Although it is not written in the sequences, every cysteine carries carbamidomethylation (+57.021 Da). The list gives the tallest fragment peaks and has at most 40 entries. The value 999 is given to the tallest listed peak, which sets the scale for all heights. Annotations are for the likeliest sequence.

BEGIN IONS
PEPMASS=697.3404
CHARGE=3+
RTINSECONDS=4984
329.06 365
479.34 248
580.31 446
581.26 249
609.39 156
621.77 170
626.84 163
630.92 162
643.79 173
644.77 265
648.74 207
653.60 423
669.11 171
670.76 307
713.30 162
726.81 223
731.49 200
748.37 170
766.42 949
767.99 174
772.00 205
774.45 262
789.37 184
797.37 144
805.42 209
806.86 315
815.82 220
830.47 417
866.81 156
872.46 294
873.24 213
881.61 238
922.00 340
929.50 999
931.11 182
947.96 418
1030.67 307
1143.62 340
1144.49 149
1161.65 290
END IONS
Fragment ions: y4 = 479.34 | y5 = 580.31 | y6 = 766.42 | y8 = 1030.67 | y10^2 = 630.92 | y14^2 = 815.82 | y15^2 = 881.61 | y16^2 = 931.11 | b3 = 329.06 | b7 = 731.49 | b8 = 830.47 | b14^2 = 806.86 | y6-H2O = 748.37 | y15-H2O^2 = 872.46 | b7-H2O = 713.30 | y7 or b9 = 929.50 | b11-H2O or y9-H2O = 1143.62 | b11 or y9 = 1161.65
Putative peptide: NDVMLSAVVMTYWTNFAK
How sure: 99%
Also possible: nothing close
Chemical formula: C95H144N22O27S2
Precursor error: -0.9 ppm
Intensity explained: 56%
Bonds covered: 9 of 17
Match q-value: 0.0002
Neutral mass: 2088.999 Da
Residues the ladder does not order: N1-D2, L5-A7, V9-M10, T11-Y12, N15-K18

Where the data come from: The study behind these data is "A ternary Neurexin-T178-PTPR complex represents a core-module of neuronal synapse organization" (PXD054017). The study's record names Mus musculus and Rattus norvegicus. Sample conditions: material: brain membrane fraction; treatment: affinity purification with anti-GBRA1; method: Orbitrap Elite, CID top10. Cleavage enzyme: trypsin. MS2 resolution: low (0.5 m/z tolerance).